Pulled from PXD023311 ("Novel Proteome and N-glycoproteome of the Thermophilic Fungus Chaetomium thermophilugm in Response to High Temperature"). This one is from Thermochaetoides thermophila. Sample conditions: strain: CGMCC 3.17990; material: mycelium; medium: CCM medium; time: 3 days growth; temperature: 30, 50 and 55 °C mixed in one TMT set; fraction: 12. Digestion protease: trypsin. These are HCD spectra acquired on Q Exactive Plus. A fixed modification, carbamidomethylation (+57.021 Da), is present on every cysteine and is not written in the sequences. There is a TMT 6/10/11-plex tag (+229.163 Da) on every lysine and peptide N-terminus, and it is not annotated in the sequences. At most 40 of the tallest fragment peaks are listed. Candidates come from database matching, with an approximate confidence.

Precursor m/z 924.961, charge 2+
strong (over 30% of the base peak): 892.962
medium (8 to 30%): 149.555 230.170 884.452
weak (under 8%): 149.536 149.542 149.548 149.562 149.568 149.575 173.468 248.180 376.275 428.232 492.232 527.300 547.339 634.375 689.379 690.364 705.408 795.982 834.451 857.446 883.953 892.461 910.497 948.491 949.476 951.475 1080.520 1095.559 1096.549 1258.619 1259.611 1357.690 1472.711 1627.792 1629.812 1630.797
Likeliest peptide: M(ox)N(deam)VYFNEASGNK
Chance of being right: 98%
Close rivals: nothing close
PTMs: oxidation on M1 and deamidation on N2
Chemical formula: C75[13C]8H127N17[15N]2O26S
Calculated monoisotopic mass: 1847.9129 Da
Bonds covered: 10 of 11
Protein: Tubulin beta chain (CTHT_0041050, G0SA54)
Position in protein: 47-58
Protein's organism: Chaetomium thermophilum
Measured neutral mass: 1847.907 Da
Explained peaks:
- 376.275: y1
- 547.339: y3
- 634.375: y4
- 705.408: y5
- 834.451: y6
- 948.491: y7
- 1095.559: y8
- 1258.619: y9
- 1357.690: y10
- 1472.711: y11
- 492.232: b2
- 428.232: b2-64
- 527.300: b3-64
- 690.364: b4-64
- 951.475: b6-64
- 1080.520: b7-64
- 892.962: precursor-64^2+
- 230.170: whole tag
- 1259.611: y9 isotope